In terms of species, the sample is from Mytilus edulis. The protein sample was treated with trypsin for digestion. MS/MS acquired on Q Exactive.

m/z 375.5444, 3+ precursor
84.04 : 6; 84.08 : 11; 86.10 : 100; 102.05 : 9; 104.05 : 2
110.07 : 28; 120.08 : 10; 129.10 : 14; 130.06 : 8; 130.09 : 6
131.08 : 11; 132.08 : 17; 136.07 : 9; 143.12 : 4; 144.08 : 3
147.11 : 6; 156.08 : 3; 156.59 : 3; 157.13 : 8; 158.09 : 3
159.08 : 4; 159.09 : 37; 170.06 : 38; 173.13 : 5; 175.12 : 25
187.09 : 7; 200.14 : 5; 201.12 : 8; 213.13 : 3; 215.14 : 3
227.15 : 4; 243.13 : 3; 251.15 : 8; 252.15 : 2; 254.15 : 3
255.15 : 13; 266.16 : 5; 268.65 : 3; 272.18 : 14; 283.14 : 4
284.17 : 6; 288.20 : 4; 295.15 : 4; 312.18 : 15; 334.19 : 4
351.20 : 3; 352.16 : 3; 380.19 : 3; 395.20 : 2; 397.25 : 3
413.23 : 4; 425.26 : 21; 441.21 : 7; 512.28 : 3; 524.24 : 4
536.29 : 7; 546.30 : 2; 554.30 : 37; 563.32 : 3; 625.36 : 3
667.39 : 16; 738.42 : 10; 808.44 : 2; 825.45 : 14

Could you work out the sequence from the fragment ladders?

The neutral mass of the precursor (m/z 375.5444, 3+) is 1123.611 Da.

The y ions, taken from the C-terminus, build up from water plus a proton (19.018):
y1 175.12: +156.10 = R
y2 312.18: +137.06 = H
y3 425.26: +113.08 = L/I
y4 554.30: +129.04 = E
y5 667.39: +113.09 = L/I
y6 738.42: +71.03 = A
y7 825.45: +87.03 = S
Step from the final y ion to the whole peptide (MH+): 299.17 = perhaps L/I + W (order unknown)

Result: {299.17}SALELHR, incomplete where a mass is shown. Read L as L or I.

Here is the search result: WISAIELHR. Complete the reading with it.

299.17 = WI (calculated 299.163)
Total: 1123.614 Da calculated, 1123.611 Da from the precursor.

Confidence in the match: 99%
Ions assigned: 175.12: y1; 312.18: y2; 156.59: y2²⁺; 425.26: y3; 213.13: y3²⁺; 554.30: y4; 667.39: y5; 334.19: y5²⁺; 738.42: y6; 825.45: y7; 158.09: y1-NH3; 295.15: y2-NH3; 536.29: y4-H2O; 268.65: y4-H2O²⁺; 808.44: y7-NH3; 272.18: a2; 131.08: SA-CO internal; 159.08: SA internal; 173.13: IS-CO internal; 201.12: IS internal; 215.14: IE-CO internal; 243.13: IE internal; 251.15: LH internal; 380.19: ELH internal; 84.04: imm E-H2O; 86.10: imm L/I; 102.05: imm E; 110.07: imm H; 159.09: imm W